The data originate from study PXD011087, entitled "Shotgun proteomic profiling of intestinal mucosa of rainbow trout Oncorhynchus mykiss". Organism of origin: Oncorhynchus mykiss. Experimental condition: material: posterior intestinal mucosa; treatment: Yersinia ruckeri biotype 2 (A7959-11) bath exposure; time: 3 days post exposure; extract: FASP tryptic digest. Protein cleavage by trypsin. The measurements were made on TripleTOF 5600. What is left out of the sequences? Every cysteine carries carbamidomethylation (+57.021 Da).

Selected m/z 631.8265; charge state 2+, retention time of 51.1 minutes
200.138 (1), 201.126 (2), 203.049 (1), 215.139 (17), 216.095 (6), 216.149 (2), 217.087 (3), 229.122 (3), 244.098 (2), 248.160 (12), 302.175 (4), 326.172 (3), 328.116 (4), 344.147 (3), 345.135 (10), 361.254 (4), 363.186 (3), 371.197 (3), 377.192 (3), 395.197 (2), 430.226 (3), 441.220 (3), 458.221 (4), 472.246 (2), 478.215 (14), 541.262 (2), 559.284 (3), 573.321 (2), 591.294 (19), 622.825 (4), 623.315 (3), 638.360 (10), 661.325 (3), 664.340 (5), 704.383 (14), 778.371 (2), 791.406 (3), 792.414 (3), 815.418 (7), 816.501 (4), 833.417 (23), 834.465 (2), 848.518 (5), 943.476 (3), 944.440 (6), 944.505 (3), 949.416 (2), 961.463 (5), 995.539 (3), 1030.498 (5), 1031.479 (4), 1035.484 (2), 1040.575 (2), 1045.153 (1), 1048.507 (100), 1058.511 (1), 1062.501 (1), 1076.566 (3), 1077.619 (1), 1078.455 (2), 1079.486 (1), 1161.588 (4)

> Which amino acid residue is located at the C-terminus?
Lysine (K)

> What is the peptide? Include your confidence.
- TLSQEILDDTK (prob. 99%)

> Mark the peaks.
1048.507 (y9) | 833.417 (y7) | 591.294 (y5) | 215.139 (b2) | 704.383 (y6) | 478.215 (y4) | 248.160 (y2) | 815.418 (y7-H2O) | 944.440 (y8-NH3) | 216.095 (int(SQ)) | 1030.498 (y9-H2O) | 622.825 (p-H2O^2) | 1031.479 (y9-NH3) | 302.175 (b3) | 458.221 (int(LSQE)) | 1161.588 (y10) | 430.226 (b4) | 363.186 (y3) | 344.147 (int(LDD)) | 943.476 (y8-H2O) | 623.315 (p-NH3^2) | 472.246 (y8-H2O^2) | 541.262 (b5-H2O)